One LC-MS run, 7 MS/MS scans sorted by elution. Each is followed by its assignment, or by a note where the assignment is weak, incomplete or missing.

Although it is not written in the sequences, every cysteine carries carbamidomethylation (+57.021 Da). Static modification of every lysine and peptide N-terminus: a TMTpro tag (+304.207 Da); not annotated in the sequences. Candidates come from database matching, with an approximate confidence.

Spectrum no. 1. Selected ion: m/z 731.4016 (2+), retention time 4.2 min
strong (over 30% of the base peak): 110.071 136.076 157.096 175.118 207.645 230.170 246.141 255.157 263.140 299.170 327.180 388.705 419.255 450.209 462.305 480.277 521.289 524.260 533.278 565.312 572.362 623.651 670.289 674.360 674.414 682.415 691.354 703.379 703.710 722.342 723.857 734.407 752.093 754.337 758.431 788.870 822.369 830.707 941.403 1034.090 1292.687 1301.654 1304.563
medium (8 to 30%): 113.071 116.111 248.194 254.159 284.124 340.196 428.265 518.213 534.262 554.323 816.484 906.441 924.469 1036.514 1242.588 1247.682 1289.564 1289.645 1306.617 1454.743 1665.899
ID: none found

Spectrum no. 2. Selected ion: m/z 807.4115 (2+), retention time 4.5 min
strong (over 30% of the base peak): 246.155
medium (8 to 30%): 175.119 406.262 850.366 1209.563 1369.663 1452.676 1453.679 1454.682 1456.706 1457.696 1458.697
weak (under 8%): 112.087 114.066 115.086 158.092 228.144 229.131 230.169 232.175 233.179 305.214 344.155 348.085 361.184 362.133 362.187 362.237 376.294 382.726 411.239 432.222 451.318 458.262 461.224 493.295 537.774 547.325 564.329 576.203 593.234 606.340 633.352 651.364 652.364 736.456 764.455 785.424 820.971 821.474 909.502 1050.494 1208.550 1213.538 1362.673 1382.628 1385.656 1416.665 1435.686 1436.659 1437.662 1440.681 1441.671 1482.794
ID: unidentified

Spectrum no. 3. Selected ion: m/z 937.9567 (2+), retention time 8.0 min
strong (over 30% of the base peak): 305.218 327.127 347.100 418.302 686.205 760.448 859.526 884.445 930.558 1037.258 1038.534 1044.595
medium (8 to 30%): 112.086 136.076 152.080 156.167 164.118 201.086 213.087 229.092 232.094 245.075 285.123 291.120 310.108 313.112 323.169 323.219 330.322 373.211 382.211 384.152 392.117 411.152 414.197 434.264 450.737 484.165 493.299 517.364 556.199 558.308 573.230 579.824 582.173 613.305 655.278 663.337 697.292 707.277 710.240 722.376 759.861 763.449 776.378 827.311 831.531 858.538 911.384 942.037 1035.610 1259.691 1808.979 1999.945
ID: none found

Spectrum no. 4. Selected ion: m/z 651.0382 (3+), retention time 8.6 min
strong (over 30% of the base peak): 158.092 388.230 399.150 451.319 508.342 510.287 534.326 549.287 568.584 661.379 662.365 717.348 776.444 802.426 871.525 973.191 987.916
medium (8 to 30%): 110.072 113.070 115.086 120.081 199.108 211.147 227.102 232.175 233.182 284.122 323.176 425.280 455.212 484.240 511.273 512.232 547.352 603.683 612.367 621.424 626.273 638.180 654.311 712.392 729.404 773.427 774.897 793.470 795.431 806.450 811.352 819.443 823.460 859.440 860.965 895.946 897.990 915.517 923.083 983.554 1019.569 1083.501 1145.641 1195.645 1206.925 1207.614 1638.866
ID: unidentified

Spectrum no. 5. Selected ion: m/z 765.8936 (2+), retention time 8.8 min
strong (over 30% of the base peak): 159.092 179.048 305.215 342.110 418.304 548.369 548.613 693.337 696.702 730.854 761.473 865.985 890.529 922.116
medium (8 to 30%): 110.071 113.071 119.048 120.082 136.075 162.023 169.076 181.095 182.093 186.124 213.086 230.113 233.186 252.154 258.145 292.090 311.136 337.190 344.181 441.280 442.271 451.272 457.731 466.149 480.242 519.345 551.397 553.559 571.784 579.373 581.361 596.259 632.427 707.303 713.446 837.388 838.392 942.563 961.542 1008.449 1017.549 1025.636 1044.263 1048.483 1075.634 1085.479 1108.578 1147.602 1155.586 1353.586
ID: no peptide assigned

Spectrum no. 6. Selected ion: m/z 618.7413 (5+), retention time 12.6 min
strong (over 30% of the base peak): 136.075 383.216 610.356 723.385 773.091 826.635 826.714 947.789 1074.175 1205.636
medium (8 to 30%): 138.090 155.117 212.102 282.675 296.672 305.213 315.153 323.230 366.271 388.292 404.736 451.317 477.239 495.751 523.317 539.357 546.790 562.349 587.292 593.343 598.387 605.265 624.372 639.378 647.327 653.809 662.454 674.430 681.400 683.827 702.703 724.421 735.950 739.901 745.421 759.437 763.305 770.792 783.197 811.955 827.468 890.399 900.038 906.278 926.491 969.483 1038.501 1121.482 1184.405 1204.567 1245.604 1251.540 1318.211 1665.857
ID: unassigned

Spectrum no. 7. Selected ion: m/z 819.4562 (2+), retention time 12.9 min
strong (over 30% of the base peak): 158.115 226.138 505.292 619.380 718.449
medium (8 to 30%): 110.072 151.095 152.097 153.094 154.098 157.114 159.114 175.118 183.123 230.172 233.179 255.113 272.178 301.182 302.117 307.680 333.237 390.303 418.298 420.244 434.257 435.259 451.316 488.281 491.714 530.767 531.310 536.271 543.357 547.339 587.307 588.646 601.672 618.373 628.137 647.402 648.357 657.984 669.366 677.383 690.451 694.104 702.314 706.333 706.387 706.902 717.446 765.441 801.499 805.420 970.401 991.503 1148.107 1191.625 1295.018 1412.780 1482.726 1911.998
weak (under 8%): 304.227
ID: no confident match

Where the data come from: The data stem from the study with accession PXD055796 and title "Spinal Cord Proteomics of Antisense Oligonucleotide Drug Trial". The origin of the sample is Homo sapiens. Sample details: run type: fraction series; material: spinal cord tissue; extract: high-pH reversed-phase peptide fraction; fraction: 57. For digestion, trypsin was used. Fragmentation: HCD; instrument: Orbitrap Astral.